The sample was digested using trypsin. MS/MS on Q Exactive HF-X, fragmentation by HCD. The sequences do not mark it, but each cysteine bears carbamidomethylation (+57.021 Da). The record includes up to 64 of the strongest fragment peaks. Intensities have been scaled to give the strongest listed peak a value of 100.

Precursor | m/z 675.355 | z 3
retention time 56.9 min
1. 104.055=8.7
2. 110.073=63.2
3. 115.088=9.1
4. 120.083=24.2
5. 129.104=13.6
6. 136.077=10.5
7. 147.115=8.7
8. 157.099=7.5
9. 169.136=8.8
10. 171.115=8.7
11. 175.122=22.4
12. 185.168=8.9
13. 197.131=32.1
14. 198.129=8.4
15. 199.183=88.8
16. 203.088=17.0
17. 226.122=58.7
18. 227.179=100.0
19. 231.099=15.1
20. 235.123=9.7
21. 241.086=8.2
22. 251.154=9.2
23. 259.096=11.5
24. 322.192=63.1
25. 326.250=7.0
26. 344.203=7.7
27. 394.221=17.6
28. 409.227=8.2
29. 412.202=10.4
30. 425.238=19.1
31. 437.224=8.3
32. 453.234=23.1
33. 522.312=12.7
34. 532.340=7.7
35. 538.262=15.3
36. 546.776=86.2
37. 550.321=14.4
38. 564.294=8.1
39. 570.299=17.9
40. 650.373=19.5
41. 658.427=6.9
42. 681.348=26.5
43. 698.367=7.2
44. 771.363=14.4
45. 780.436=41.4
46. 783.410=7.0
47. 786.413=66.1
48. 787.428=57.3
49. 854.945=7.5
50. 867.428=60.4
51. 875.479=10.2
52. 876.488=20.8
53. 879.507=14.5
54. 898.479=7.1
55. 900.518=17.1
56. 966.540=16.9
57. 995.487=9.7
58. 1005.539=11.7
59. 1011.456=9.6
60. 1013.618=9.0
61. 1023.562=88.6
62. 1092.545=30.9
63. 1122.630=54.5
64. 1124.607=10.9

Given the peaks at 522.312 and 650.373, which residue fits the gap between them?
They sit 128.061 apart, and that matches glutamine (Q) (residue mass 128.059).

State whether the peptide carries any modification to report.
No modification to report.

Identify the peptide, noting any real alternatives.
1) MAIHPSDMQLIHQLFSR (prob. 99%)

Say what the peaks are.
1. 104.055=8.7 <M immonium>
2. 110.073=63.2 <H immonium>
3. 115.088=9.1 <?>
4. 120.083=24.2 <F immonium>
5. 129.104=13.6 <?>
6. 136.077=10.5 <?>
7. 147.115=8.7 <?>
8. 157.099=7.5 <?>
9. 169.136=8.8 <?>
10. 171.115=8.7 <?>
11. 175.122=22.4 <y1+>
12. 185.168=8.9 <?>
13. 197.131=32.1 <?>
14. 198.129=8.4 <?>
15. 199.183=88.8 <?>
16. 203.088=17.0 <b2+>
17. 226.122=58.7 <?>
18. 227.179=100.0 <?>
19. 231.099=15.1 <?>
20. 235.123=9.7 <?>
21. 241.086=8.2 <?>
22. 251.154=9.2 <?>
23. 259.096=11.5 <?>
24. 322.192=63.1 <internal-AIH>
25. 326.250=7.0 <?>
26. 344.203=7.7 <?>
27. 394.221=17.6 <y6++>
28. 409.227=8.2 <y3+>
29. 412.202=10.4 <?>
30. 425.238=19.1 <a4+>
31. 437.224=8.3 <?>
32. 453.234=23.1 <b4+>
33. 522.312=12.7 <y4+>
34. 532.340=7.7 <?>
35. 538.262=15.3 <?>
36. 546.776=86.2 <?>
37. 550.321=14.4 <?>
38. 564.294=8.1 <?>
39. 570.299=17.9 <y14+++>
40. 650.373=19.5 <y5+>
41. 658.427=6.9 <?>
42. 681.348=26.5 <?>
43. 698.367=7.2 <?>
44. 771.363=14.4 <?>
45. 780.436=41.4 <?>
46. 783.410=7.0 <?>
47. 786.413=66.1 <y13++>
48. 787.428=57.3 <y6+>
49. 854.945=7.5 <y14++>
50. 867.428=60.4 <?>
51. 875.479=10.2 <?>
52. 876.488=20.8 <?>
53. 879.507=14.5 <?>
54. 898.479=7.1 <?>
55. 900.518=17.1 <y7+>
56. 966.540=16.9 <?>
57. 995.487=9.7 <?>
58. 1005.539=11.7 <?>
59. 1011.456=9.6 <b9+>
60. 1013.618=9.0 <?>
61. 1023.562=88.6 <?>
62. 1092.545=30.9 <?>
63. 1122.630=54.5 <?>
64. 1124.607=10.9 <?>
Probable co-eluting peptide: LLVGSVTEYVIR [z=2] - b2+ 227.179, b3+ 326.250, y6+ 780.436, y7+ 879.507, y8+ 966.540, y9+ 1023.562, y10+ 1122.630